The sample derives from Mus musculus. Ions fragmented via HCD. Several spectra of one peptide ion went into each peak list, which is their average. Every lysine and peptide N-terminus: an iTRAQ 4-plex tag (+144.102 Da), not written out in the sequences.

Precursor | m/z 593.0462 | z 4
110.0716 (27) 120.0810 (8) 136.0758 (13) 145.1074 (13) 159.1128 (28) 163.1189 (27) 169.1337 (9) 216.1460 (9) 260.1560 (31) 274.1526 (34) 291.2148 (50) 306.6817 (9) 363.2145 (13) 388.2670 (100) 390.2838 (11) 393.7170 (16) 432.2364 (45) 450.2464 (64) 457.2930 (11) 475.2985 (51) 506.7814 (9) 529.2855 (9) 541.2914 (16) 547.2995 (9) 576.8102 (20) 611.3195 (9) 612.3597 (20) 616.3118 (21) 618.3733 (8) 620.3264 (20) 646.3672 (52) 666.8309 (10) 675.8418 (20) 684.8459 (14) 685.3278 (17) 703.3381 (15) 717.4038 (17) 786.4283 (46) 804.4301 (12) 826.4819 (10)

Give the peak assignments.
y1 (291.21); y2 (388.27); y3 (475.30); y4 (612.36); y4^2+ (306.68); y6 (826.48); y8^2+ (506.78); b1 (216.15); b2 (363.21); b3 (450.25); b4 (547.30); b5 (646.37); b6 (717.40); b7 (804.43); y3-H2O (457.29); y9-H3PO4^2+ (541.29); y10-H3PO4^2+ (576.81); y11-H3PO4^2+ (620.33); y12-H3PO4^2+ (684.85); b3-H2O (432.24); b4-H2O (529.29); b7-H2O (786.43); a5 (618.37); imm(H) (110.07); imm(F) (120.08); tag ion (145.11)

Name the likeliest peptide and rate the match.
AFSPVASVESAS[Phospho]GETLHSPK (confidence 0.90); or AFSPVASVES[Phospho]ASGETLHSPK (confidence 0.05)
Same sequence; the site is what is uncertain.